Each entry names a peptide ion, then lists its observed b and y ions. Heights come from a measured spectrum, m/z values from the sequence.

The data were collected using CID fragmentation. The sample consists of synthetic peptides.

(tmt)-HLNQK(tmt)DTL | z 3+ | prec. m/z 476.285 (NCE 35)
233.150 22 y2
297.682 78 b3²⁺
348.177 22 y3
353.221 17 y4²⁺
361.711 50 b4²⁺
367.229 61 b1
417.250 39 y5²⁺
480.313 17 b2
530.814 17 y7²⁺
540.340 89 b5²⁺
594.356 28 b3
597.853 100 b6²⁺
648.377 22 b7²⁺
705.434 33 y4
833.493 17 y5

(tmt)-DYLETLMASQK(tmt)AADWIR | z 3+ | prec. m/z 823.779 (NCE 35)
345.197 5 b1
474.282 33 y3
508.260 5 b2
544.824 2 y7²⁺
589.309 2 y4
608.854 1 y8²⁺
621.345 6 b3
652.370 4 y9²⁺
660.346 3 y5
687.888 3 y10²⁺
731.383 5 y6
750.387 10 b4
753.408 5 y11²⁺
809.950 2 y12²⁺
851.435 7 b5
860.474 10 y13²⁺
869.976 11 b11²⁺
905.495 9 b12²⁺
924.996 5 y14²⁺
941.013 8 b13²⁺
964.519 7 b6
981.538 4 y15²⁺
998.527 100 b14²⁺
1063.069 12 y16²⁺
1088.641 2 y7
1091.566 7 b15²⁺
1095.559 5 b7
1148.108 8 b16²⁺
1166.596 3 b8
1216.700 1 y8
1253.629 1 b9
1303.732 2 y9
1374.769 2 y10
1505.810 1 y11

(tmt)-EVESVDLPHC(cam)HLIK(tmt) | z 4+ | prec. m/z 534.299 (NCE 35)
301.726 5 y3²⁺
346.202 8 y6³⁺
359.213 1 b1
376.276 22 y1
378.553 31 y7³⁺
416.248 27 y8³⁺
450.270 6 y5²⁺
454.590 7 y9³⁺
458.281 7 b2
487.613 4 y10³⁺
489.360 25 y2
511.584 13 b11³⁺
516.624 10 y11³⁺
518.800 7 y6²⁺
559.638 1 y12³⁺
567.326 100 y7²⁺
587.324 21 b3
602.444 4 y3
618.327 2 b9²⁺
623.868 18 y8²⁺
674.356 20 b4
681.382 62 y9²⁺
698.342 2 b10²⁺
730.916 5 y10²⁺
739.503 2 y4
766.872 30 b11²⁺
773.424 3 b5
774.432 9 y11²⁺
823.414 5 b12²⁺
888.451 26 b6
899.533 2 y5
1001.535 4 b7

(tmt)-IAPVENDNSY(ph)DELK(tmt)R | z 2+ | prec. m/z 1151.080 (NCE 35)
343.254 14 b1
414.291 25 b2
511.344 2 b3
532.377 4 y2
610.413 10 b4
645.461 13 y3
739.455 21 b5
774.503 61 y4
846.377 1 y11²⁺
853.498 8 b6
889.530 5 y5
895.912 16 y12²⁺
944.438 25 y13²⁺
968.525 100 b7
979.957 38 y14²⁺
1064.024 9 b14²⁺
1082.568 10 b8
1132.560 2 y6
1219.592 7 y7
1333.635 61 y8
1412.630 2 b10
1448.662 19 y9
1527.657 30 b11
1562.705 9 y10
1656.699 4 b12
1691.748 2 y11
1769.783 2 b13
1790.816 14 y12
1887.869 13 y13
1958.906 5 y14

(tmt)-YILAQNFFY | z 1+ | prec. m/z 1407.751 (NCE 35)
393.234 4 b1
506.318 22 b2
619.402 50 b3
690.439 48 b4
818.497 58 b5
902.441 1 y7
932.540 79 b6
1015.525 2 y8
1079.609 48 b7
1226.677 100 b8